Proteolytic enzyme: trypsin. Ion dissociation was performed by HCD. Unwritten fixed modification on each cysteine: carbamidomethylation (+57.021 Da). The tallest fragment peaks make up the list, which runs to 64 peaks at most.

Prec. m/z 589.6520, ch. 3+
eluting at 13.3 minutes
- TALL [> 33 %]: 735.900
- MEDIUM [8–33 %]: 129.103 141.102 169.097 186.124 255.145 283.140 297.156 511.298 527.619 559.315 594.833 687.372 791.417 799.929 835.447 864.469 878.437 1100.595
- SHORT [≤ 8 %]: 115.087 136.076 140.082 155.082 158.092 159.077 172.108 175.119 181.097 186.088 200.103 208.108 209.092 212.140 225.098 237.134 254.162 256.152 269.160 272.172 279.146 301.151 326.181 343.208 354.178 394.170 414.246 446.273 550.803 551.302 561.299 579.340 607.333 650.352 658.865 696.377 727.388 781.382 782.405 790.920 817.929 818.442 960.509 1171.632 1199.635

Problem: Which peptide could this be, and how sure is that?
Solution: PAQPGQAPRPAGGAPAAPR (confidence 99%)

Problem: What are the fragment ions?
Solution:
m/z 141.102: a2
m/z 155.082: int PG
m/z 158.092: y1-NH3
m/z 169.097: b2
m/z 172.108: y3++
m/z 175.119: y1
m/z 186.088: int GQ
m/z 200.103: int AQ
m/z 254.162: y2-H2O
m/z 255.145: y2-NH3
m/z 256.152: y5++
m/z 269.160: a3
m/z 272.172: y2
m/z 279.146: b3-H2O
m/z 283.140: int QPG
m/z 297.156: b3
m/z 326.181: y3-NH3
m/z 343.208: y3
m/z 354.178: int AQPG
m/z 414.246: y4
m/z 511.298: y5
m/z 550.803: y12-NH3++
m/z 551.302: y12-NH3++ isotope
m/z 559.315: y12++
m/z 594.833: y13++
m/z 607.333: int PGQAPR
m/z 650.352: y14-NH3++
m/z 658.865: y14++
m/z 687.372: y15++
m/z 696.377: y8
m/z 727.388: y16-NH3++
m/z 735.900: y16++
m/z 791.417: y17-NH3++
m/z 799.929: y17++
m/z 835.447: y18++
m/z 864.469: y10
m/z 1100.595: y12-NH3
m/z 1171.632: y13-NH3

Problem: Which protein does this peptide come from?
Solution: Small ribosomal subunit protein eS26x (RPS26C, Q9LYK9), residues 111 to 129 (not unique: other genes encoding it, 2).